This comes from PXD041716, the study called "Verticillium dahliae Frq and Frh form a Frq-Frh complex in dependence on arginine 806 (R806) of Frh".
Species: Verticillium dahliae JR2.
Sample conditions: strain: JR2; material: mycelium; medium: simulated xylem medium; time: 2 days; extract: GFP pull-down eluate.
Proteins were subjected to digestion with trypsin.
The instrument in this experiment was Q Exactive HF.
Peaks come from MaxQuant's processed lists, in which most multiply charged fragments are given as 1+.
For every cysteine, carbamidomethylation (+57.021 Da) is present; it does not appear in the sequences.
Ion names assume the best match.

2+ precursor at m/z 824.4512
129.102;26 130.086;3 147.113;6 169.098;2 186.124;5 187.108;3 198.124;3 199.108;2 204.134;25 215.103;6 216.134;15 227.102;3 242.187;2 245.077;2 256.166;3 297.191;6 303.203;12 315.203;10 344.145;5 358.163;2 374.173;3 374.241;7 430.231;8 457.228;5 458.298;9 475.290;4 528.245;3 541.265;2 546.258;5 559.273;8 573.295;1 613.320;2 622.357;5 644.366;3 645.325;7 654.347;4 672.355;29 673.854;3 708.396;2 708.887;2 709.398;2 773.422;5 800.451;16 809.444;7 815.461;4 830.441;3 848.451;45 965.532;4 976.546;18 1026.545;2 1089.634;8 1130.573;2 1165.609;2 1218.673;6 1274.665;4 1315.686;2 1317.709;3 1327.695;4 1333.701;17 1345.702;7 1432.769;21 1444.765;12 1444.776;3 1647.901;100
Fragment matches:
129.102 y1-H2O+
130.086 y1-NH3+
147.113 y1+
186.124 y2-H2O+
187.108 y2-NH3+
198.124 b2-H2O+
199.108 b2-NH3+
204.134 y2+
215.103 internal-VD
216.134 b2+
227.102 internal-PE
242.187 internal-LK
245.077 internal-DE
297.191 b3-H2O+
303.203 y3+
315.203 b3+
344.145 internal-VDE
358.163 internal-DEL
374.173 internal-PEF
374.241 y4+
430.231 b4+
457.228 internal-VDEL
475.290 y5+
541.265 b5-H2O+
546.258 internal-PEFTA
559.273 b5+
622.357 y6+
644.366 a6+
645.325 internal-PEFTAV
654.347 b6-H2O+
672.355 b6+
800.451 b7+
830.441 y8-H2O+
848.451 y8+
976.546 y9+
1026.545 b9+
1089.634 y10+
1218.673 y11+
1274.665 b11+
1315.686 y12-H2O+
1317.709 a12+
1327.695 b12-H2O+
1333.701 y12+
1345.702 b12+
1432.769 y13+
1444.765 b13+
1647.901 prec+
Assignment: SKVDELKPEFTAVGK
Est. probability: 99%
Modified residues: none; Calculated mass: 1646.8879 Da; Precursor error: -0.1 ppm; Matched intensity: 90%; Bond coverage: 12 of 14; From protein: Uncharacterized protein (BJF96_g993, A0A2J8FT54); Species: Verticillium dahliae; Residues whose order the peaks leave open: S1-K2, P8-E9